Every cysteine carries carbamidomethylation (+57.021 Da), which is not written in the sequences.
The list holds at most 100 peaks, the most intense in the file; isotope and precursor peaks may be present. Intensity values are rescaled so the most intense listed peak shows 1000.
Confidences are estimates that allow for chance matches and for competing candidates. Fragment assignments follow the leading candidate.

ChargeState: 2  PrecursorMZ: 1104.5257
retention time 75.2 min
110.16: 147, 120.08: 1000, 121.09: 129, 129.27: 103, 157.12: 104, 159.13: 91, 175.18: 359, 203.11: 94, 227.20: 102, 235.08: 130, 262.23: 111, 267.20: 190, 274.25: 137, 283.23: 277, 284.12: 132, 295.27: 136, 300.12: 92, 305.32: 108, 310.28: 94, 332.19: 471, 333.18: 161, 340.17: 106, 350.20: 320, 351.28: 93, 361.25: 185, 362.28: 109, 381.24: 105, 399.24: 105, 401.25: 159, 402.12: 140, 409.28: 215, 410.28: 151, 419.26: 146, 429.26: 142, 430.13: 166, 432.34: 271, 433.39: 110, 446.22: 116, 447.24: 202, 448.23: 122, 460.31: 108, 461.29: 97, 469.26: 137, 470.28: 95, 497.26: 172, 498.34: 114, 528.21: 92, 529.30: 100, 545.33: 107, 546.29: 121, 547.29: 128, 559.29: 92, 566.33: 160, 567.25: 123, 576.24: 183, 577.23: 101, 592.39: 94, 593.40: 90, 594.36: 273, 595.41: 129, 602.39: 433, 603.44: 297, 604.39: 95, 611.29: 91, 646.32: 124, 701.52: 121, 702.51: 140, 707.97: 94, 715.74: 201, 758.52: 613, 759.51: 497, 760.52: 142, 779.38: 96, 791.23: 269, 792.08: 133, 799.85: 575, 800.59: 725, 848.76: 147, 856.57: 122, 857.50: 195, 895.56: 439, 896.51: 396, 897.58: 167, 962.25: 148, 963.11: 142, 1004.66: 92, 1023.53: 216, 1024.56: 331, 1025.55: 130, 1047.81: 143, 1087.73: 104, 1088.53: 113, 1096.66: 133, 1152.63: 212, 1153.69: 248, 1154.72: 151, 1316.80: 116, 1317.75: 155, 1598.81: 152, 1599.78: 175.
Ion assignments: 175.18 y1+ +R, 274.25 y2+ +V, 361.25 y3+ +S, 432.34 y4+ +A, 545.33 y5+ +L, 602.39 y6+ +G, 701.52 y7+ +V, 758.52 y8+ +G, 895.56 y9+ +H, 1023.53 y10+ +Q, 1152.63 y11+ +E, 799.85 y15++, 856.57 y16++ +N, 203.11 b2+ +N[Deamidated]S, 350.20 b3+ +F, 497.26 b4+ +F, 611.29 b5+ +N, 779.38 b7+ +PA, 157.12 y1-H2O+, 332.19 b3-H2O+, 594.36 b5-NH3+, 469.26 a4+, 110.16 immonium H, 120.08 immonium F, 351.28 b3+ iso1, 433.39 y4+ iso1, 595.41 b5-NH3+ iso1
Potential peptides:
1. N[Deamidated]SFFNPANYEQHGVGLASVR | 0.95
Modifications: deamidation on N1 | Formula: C98H142N28O31 | Mass error: -1.2 ppm | Matched intensity: 38% | Backbone bonds with an ion: 16 of 19 | Residues whose order the peaks leave open: N1-S2, P6-A7, N8-Y9

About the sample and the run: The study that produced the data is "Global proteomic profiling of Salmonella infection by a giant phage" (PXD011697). Conditions of this sample: organism: Salmonella enterica serovar Typhimurium; material: cells; medium: M9CA medium with glucose. Digest: trypsin. What were the spectra measured on? Orbitrap Fusion Lumos. Fragment m/z values are accurate only to about 0.5.